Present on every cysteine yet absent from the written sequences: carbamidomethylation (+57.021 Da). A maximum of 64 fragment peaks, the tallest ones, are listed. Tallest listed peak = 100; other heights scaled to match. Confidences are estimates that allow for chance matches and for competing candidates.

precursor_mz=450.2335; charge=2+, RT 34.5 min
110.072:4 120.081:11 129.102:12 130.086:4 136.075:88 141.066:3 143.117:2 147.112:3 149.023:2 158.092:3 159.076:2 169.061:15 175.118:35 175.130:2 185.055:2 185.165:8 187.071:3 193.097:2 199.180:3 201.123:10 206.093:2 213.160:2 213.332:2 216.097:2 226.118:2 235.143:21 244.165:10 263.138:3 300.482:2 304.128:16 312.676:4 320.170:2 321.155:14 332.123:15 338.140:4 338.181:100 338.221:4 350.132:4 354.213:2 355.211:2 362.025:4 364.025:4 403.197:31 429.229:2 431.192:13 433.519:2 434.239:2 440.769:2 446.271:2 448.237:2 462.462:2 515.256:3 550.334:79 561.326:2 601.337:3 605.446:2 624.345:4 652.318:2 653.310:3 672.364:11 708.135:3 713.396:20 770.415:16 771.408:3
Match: Q(deam)GYVIYR - 99%
Bonds covered: 5 of 6
Observed mass: 898.452 Da
Order not fixed by the main ion series: V4-I5
Marked peaks:
110.072 4 n/a
120.081 11 n/a
129.102 12 n/a
130.086 4 n/a
136.075 88 imm. Y
141.066 3 n/a
143.117 2 n/a
147.112 3 n/a
149.023 2 n/a
158.092 3 y(1)-NH3
159.076 2 a(2)
169.061 15 b(2)-H2O
175.118 35 y(1)
175.130 2 n/a
185.055 2 n/a
185.165 8 int VI-CO
187.071 3 b(2)
193.097 2 n/a
199.180 3 n/a
201.123 10 n/a
206.093 2 n/a
213.160 2 int VI
213.332 2 n/a
216.097 2 n/a
226.118 2 n/a
235.143 21 int YV-CO
244.165 10 n/a
263.138 3 int YV
300.482 2 n/a
304.128 16 n/a
312.676 4 n/a
320.170 2 y(2)-H2O
321.155 14 y(2)-NH3
332.123 15 b(3)-H2O
338.140 4 n/a
338.181 100 y(2)
338.221 4 n/a
350.132 4 b(3)
354.213 2 n/a
355.211 2 n/a
362.025 4 n/a
364.025 4 n/a
403.197 31 n/a
429.229 2 n/a
431.192 13 b(4)-H2O
433.519 2 n/a
434.239 2 y(3)-NH3
440.769 2 n/a
446.271 2 n/a
448.237 2 n/a
462.462 2 n/a
515.256 3 n/a
550.334 79 y(4)
561.326 2 n/a
601.337 3 n/a
605.446 2 n/a
624.345 4 n/a
652.318 2 n/a
653.310 3 n/a
672.364 11 n/a
708.135 3 n/a
713.396 20 y(5)
770.415 16 y(6)
771.408 3 n/a

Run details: The specimen is from Homo sapiens. The digest was prepared with trypsin. Fragmented using HCD.